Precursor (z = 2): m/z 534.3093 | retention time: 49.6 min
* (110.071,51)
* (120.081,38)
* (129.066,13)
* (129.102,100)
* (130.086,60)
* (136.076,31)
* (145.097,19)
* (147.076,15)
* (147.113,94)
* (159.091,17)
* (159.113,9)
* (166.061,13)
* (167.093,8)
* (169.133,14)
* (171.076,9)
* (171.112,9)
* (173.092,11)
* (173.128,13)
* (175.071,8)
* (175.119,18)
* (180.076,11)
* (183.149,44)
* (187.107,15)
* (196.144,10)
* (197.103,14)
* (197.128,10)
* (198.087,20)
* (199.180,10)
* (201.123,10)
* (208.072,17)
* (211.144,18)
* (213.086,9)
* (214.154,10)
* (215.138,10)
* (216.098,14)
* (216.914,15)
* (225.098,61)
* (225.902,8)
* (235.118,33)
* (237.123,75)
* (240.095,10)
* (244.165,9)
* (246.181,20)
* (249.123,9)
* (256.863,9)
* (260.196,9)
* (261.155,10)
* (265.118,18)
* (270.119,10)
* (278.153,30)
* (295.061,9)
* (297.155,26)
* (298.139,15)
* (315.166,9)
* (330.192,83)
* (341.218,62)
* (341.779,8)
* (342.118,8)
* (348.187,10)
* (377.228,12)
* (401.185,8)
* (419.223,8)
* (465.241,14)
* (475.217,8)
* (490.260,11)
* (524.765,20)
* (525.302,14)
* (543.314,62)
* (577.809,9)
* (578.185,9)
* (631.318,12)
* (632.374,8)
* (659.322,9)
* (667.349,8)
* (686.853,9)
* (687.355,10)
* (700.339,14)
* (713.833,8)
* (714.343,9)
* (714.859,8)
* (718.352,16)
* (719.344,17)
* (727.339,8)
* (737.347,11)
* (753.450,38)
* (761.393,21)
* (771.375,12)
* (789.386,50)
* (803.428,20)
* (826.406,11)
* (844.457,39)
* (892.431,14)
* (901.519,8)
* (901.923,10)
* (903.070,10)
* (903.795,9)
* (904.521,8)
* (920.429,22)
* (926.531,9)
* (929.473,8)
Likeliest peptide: QSVPIPEAVK - 99%
PTMs: none; Elemental formula: C48H82N12O15; Monoisotopic mass: 1066.6023 Da; Precursor error: +1.7 ppm; Backbone bonds with an ion: 5 of 9; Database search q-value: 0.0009; Source protein: Aspartate-semialdehyde dehydrogenase (A0A0F7SNT6); Protein positions: 57-66; Neutral mass: 1066.604 Da; Stretches of unproven order: Q1-S2, P4-I5, P6-A8
Fragment matches:
129.102  y1-H2O
130.086  y1-NH3
147.113  y1
198.087  b2-H2O
216.098  b2
246.181  y2
297.155  b3-H2O
298.139  b3-NH3
315.166  b3
377.228  y7^2+
525.302  b5
543.314  y5
753.450  y7

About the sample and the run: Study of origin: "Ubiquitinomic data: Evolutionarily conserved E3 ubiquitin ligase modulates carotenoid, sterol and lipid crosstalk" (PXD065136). Organism of origin: Phaffia rhodozyma. The sample: strain: CBS 6938; material: cells; time: 12 h culture; extract: K-ε-GG ubiquitin remnant peptide enrichment. Proteins were proteolysed with trypsin. The measurements used Q Exactive HF-X as the mass spectrometer and HCD for fragmentation.